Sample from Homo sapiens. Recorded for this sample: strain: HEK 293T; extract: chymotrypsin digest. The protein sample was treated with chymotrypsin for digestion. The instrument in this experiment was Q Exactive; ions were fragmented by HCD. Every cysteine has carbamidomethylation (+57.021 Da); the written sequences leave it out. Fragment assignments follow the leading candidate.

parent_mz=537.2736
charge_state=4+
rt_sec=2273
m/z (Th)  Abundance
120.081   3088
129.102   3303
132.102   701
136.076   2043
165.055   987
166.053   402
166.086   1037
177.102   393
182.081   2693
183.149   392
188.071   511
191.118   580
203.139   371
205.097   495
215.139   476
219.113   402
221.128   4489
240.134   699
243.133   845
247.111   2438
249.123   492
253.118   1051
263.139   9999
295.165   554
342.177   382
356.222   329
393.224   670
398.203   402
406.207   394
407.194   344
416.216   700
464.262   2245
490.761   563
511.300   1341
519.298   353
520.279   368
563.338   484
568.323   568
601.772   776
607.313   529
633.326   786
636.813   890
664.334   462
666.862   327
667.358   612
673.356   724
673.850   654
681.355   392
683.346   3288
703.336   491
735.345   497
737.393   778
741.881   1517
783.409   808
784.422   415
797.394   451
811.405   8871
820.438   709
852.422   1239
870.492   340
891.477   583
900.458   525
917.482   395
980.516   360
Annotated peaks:
Imm-F 120.081
Imm-Y 136.076
y1 166.086
a2 221.128
b2 249.123
y3 393.224
b4 407.194
internal GTKE 416.216
y4 464.262
y9^2+ 490.761
y17^3+ 633.326
y11^2+ 636.813
b6 664.334
y7 737.393
y13^2+ 741.881
y14-H2O^2+ 797.394
y8 852.422
y9 980.516
Likeliest peptide: TFGTKEPLYEKDSSVAARF - confident
Mods: none | Elemental formula: C97H148N24O31 | Error: -4.2 ppm | Protein: Cleavage and polyadenylation specificity factor subunit 5 (NUDT21, O43809) | Observed mass: 2145.065 Da | Residues the ladder does not order: T1-F2, G3-T4, K5-E6, P7-L8, Y9-E10, S13-V15, A17-R18